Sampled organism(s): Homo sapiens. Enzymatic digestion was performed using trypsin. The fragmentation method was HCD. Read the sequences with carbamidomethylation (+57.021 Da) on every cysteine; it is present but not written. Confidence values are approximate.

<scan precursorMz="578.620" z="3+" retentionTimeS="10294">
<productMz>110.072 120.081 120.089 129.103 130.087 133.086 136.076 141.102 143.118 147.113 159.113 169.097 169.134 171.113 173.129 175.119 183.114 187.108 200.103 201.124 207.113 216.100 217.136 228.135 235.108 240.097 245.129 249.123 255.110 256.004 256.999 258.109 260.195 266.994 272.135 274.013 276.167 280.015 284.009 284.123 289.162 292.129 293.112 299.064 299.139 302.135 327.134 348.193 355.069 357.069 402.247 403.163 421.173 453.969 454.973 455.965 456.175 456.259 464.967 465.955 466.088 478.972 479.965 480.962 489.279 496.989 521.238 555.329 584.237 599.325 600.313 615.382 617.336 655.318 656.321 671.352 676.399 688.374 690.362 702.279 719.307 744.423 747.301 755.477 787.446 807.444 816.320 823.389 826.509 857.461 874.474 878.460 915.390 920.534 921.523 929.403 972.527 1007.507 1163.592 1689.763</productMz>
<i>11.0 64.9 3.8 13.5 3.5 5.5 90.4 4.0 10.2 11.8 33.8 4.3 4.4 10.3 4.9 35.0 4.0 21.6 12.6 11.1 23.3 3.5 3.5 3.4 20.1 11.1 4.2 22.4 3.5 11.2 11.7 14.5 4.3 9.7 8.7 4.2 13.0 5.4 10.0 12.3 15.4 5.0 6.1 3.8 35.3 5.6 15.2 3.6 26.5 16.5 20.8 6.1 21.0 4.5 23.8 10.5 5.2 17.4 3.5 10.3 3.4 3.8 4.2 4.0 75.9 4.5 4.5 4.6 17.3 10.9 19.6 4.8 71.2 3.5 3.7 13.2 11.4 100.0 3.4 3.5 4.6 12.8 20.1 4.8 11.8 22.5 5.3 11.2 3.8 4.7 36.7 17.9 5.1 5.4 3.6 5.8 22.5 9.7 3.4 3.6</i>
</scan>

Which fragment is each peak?
ion	m/z
y1	175.119
y2	289.162
y3	402.247
y4	489.279
y5	617.336
y6	688.374
y7	787.446
y8	874.474
b2	327.134
b3	456.175
b4	584.237
b5	747.301
y2-NH3	272.135
y5-H2O	599.325
y5-NH3	600.313
y6-NH3	671.352
b7-H2O	929.403
a2	299.139
a5	719.307
internal VA-CO	143.118
internal SV-CO	159.113
internal SV-H2O	169.097
internal VA	171.113
internal LS-CO	173.129
internal LS-H2O	183.114
internal SV	187.108
internal AQ	200.103
internal LS	201.124
internal QS	216.100
internal LN	228.135
internal EQ-H2O	240.097
internal EQ	258.109
internal QY	292.129
internal YE	293.112
internal YEQ-H2O	403.163
internal YEQ	421.173
imm. Y	136.076

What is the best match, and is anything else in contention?
  YYEQYLSVAQSLNR (prob. 0.99)